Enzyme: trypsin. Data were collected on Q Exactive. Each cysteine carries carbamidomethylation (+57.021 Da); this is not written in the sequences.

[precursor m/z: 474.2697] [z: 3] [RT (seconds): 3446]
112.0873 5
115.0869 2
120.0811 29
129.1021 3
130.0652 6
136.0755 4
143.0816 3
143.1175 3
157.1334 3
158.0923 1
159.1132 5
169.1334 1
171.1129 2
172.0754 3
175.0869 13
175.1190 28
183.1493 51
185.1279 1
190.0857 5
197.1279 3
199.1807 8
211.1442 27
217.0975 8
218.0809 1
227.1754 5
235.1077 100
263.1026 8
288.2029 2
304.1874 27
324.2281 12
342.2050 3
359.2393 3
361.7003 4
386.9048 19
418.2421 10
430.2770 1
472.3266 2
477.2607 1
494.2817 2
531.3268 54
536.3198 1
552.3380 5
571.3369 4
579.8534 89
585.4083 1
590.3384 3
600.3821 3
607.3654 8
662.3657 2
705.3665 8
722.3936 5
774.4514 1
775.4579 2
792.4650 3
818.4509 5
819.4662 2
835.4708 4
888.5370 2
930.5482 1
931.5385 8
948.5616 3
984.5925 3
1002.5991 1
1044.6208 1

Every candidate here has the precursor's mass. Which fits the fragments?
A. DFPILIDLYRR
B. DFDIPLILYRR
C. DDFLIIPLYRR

Best fit: A
The counts of b and y ions that match are 12 for A, 6 for B and 4 for C.

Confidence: almost certain, 99%
Interpreted peaks:
- 112.0873: imm. R-NH3
- 120.0811: imm. F
- 136.0755: imm. Y
- 158.0923: y1-NH3
- 175.1190: y1
- 183.1493: internal PI-CO
- 199.1807: internal IL-CO
- 211.1442: internal PI
- 227.1754: internal IL
- 235.1077: a2
- 263.1026: b2
- 304.1874: y4++
- 324.2281: internal PIL
- 342.2050: internal LID
- 361.7003: y5++
- 386.9048: y9+++
- 418.2421: y6++
- 477.2607: y3-NH3
- 494.2817: y3
- 531.3268: y8++
- 552.3380: internal PILID
- 571.3369: y9-NH3++
- 579.8534: y9++
- 590.3384: y4-NH3
- 607.3654: y4
- 705.3665: y5-NH3
- 722.3936: y5
- 818.4509: y6-NH3
- 835.4708: y6
- 930.5482: y7-H2O
- 931.5385: y7-NH3
- 948.5616: y7
- 1044.6208: y8-NH3